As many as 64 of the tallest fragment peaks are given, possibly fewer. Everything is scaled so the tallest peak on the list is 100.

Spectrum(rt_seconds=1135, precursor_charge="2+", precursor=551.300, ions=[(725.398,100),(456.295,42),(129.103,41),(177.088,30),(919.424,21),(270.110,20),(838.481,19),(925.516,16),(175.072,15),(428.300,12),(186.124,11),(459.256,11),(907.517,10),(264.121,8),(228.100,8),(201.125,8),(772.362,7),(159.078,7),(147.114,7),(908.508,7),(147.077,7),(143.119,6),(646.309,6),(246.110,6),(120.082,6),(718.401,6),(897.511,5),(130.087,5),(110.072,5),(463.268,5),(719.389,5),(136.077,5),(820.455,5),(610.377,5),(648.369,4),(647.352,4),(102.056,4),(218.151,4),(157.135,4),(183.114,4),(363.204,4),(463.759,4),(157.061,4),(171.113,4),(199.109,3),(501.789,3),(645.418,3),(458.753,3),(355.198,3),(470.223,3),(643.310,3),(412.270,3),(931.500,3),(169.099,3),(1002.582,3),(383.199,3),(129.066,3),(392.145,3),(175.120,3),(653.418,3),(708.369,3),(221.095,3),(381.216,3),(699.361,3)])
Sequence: RVTVPGDISSA
Conf.: confident
Other contenders: nothing close
PTMs: none
Formula: C46H80N14O17
Monoisotopic mass: 1100.5826 Da
Share of listed intensity explained: 58%
Cleavages seen: 5 of 10
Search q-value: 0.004
Specificity: one end was not made by the enzyme
Peak annotations:
177.088 y2
264.121 y3
646.309 y7
456.295 b4
610.377 b6
725.398 b7
363.204 b7++
838.481 b8
925.516 b9
463.268 b9++
159.078 y2-H2O
246.110 y3-H2O
708.369 b7-NH3
907.517 b9-H2O
428.300 a4
147.077 int(SS-CO)
157.061 int(SS-H2O)
175.072 int(SS)
183.114 int(VT-H2O)
201.125 int(VT)
270.110 int(PGD)
355.198 int(TVPG)

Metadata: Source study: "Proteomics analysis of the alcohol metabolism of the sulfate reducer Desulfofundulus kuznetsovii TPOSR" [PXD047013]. The material is from Desulfofundulus sp. TPOSR. Recorded for this sample: strain: TPOSR (DSM 110707); genome: GCF_011393055.1; material: cells; treatment: methanol (20 mM) as electron donor; time: mid-exponential phase. For digestion, trypsin was used. Setup: Orbitrap Exploris 480, HCD.